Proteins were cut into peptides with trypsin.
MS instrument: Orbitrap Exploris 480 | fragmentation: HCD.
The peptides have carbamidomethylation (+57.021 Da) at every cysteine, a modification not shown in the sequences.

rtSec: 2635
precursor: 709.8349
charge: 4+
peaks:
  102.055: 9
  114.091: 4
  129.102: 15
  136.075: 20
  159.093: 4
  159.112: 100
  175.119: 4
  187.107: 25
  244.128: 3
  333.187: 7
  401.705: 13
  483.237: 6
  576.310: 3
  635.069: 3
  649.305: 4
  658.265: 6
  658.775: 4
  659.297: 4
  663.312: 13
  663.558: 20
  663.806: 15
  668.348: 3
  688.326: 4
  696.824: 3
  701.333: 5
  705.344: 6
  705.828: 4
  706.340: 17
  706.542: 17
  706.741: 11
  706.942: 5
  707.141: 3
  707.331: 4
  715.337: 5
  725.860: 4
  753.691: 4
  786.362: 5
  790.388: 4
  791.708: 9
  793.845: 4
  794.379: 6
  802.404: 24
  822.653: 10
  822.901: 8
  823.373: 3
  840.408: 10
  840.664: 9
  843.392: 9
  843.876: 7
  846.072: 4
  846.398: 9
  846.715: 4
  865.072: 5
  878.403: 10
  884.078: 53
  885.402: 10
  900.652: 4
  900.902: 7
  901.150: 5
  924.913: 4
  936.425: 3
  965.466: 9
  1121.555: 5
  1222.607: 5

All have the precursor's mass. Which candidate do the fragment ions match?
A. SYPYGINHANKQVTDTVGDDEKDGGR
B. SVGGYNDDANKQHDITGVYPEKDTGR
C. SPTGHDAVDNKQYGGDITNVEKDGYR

SVGGYNDDANKQHDITGVYPEKDTGR (B). The b and y ion matches total 1 for A, 19 for B and 5 for C.

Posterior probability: 99%
Peak annotations:
imm(E) 102.06
imm(Y) 136.08
a2 159.11
y1 175.12
b2 187.11
b3 244.13
y3 333.19
y7 2+ 401.71
y8 2+ 483.24
y5 576.31
y24 4+ 663.31
y24 4+ isotope 663.56
y24 4+ 2nd isotope 663.81
y12 2+ 668.35
y6-NH3 688.33
y6 705.34
y13 2+ 725.86
y20 3+ 753.69
y21 3+ 791.71
y7 802.40
y23 3+ 865.07
y24 3+ 884.08
b18 2+ 936.43
y8 965.47
y10 1121.56
y11 1222.61